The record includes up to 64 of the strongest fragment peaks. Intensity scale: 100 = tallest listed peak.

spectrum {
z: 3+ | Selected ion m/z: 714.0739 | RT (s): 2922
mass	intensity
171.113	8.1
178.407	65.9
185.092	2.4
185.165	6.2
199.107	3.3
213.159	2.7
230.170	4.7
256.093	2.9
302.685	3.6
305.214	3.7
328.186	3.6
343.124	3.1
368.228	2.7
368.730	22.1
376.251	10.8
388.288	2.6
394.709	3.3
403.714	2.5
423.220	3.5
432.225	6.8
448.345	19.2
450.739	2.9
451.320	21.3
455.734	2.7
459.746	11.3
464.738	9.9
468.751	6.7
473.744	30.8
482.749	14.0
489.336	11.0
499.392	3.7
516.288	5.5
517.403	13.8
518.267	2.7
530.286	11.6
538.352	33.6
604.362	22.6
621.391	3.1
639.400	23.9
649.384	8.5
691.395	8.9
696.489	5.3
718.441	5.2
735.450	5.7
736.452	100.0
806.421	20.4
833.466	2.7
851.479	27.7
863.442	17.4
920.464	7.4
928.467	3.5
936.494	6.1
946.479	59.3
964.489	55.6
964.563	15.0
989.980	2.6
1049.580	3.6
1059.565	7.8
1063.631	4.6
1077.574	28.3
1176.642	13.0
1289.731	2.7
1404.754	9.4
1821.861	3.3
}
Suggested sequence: [TMTpro]-ALDSDGTLVLDPTSK[TMTpro], confident
Mods: a TMTpro tag on the N-terminus and a TMTpro tag on K15
Chemical formula: C81[13C]14H160N18[15N]4O32
Theoretical neutral mass: 2139.1920 Da
Share of listed intensity explained: 67%
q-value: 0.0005
Protein: Exosome complex component RRP46 (EXOSC5, Q9NQT4)
Position in protein: 158-172
Precursor neutral mass: 2139.200 Da
Order not fixed by the main ion series: none
Ions assigned:
171.113,internal-PT-CO
185.165,internal-LV-CO
199.107,internal-PT
213.159,internal-LV
305.214,intact tag
328.186,internal-VLD
368.730,y4(2+)
376.251,b1
451.320,y1
489.336,b2
538.352,y2
604.362,b3
621.391,y3-H2O
639.400,y3
691.395,b4
718.441,y4-H2O
736.452,y4
806.421,b5
833.466,y5-H2O
851.479,y5
863.442,b6
936.494,a7
946.479,b7-H2O
964.489,b7
964.563,y6
1049.580,a8
1059.565,b8-H2O
1063.631,y7
1077.574,b8
1176.642,b9
1289.731,b10
1404.754,b11

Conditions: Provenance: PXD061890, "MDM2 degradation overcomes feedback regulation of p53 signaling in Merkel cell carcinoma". organism=Homo sapiens. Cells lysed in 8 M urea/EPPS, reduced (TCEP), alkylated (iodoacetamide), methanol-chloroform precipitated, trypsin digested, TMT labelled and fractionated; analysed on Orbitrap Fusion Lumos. The enzyme used for digestion was trypsin. Acquisition: HCD on Orbitrap Fusion Lumos.